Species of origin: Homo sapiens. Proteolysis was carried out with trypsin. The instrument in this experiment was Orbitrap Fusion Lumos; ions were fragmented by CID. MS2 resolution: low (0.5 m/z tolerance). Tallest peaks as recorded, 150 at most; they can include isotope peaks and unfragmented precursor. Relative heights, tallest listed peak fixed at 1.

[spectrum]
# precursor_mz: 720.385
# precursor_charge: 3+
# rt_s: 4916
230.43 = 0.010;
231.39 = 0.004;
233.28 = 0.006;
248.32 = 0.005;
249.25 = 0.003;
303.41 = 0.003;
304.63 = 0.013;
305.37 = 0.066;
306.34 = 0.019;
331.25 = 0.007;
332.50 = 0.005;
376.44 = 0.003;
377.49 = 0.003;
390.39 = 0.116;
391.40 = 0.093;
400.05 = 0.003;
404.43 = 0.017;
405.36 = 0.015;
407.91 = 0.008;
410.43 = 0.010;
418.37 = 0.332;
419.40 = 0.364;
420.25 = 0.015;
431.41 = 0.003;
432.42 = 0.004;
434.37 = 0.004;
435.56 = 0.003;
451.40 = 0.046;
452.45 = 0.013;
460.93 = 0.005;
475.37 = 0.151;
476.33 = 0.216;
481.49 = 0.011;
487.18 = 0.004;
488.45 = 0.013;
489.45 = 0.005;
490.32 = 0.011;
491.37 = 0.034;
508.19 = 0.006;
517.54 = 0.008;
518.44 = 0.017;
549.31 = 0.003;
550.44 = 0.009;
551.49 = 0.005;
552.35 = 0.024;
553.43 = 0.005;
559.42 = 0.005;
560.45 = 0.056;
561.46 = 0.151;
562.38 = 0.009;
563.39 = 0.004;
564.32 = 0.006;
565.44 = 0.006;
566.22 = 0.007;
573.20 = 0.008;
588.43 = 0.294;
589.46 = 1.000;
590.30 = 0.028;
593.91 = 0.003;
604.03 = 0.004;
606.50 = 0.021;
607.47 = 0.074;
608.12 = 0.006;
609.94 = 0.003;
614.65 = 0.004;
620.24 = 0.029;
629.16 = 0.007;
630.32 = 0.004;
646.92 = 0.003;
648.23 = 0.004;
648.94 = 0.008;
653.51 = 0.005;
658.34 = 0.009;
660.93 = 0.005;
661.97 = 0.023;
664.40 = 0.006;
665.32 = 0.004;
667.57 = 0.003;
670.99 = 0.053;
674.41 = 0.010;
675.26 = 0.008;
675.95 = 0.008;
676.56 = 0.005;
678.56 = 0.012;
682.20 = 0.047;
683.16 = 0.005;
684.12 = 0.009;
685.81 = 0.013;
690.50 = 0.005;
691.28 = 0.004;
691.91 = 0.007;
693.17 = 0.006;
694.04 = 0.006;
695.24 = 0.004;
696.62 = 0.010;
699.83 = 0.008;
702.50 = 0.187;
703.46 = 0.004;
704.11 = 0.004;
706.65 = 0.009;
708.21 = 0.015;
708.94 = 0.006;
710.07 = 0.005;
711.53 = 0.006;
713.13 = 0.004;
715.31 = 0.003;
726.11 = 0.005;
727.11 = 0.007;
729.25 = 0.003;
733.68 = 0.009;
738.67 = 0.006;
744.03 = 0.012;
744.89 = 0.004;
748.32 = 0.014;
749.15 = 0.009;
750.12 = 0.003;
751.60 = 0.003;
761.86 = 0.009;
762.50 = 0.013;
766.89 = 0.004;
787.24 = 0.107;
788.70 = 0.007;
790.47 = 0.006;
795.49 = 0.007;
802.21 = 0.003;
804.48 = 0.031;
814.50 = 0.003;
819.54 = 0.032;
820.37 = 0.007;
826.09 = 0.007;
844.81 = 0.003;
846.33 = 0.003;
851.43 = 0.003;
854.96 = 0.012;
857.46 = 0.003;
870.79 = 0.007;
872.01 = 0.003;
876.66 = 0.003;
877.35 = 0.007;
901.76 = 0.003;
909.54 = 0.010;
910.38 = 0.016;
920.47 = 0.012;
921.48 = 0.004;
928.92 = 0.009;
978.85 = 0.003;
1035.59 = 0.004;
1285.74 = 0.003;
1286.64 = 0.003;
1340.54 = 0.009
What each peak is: y1 = 451.40, y1 13C = 452.45, b2 = 491.37, y2 = 552.35, y2 13C = 553.43, b7++ = 620.24, b8-H2O++ = 661.97, b8++ = 670.99, b11++ = 804.48, y5 = 819.54, y5 13C = 820.37
Possible sequences:
* (tmtpro)-DAHWFYDTPGITK(tmtpro): 90%
Modifications: a TMTpro tag on the N-terminus and a TMTpro tag on K13
Molecular formula: C89[13C]14H149N19[15N]4O27
Share of listed intensity explained: 7%
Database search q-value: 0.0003
Species: Homo sapiens
Measured neutral mass: 2158.133 Da
Order taken from the database: D1-A2, H3-D7, P9-I11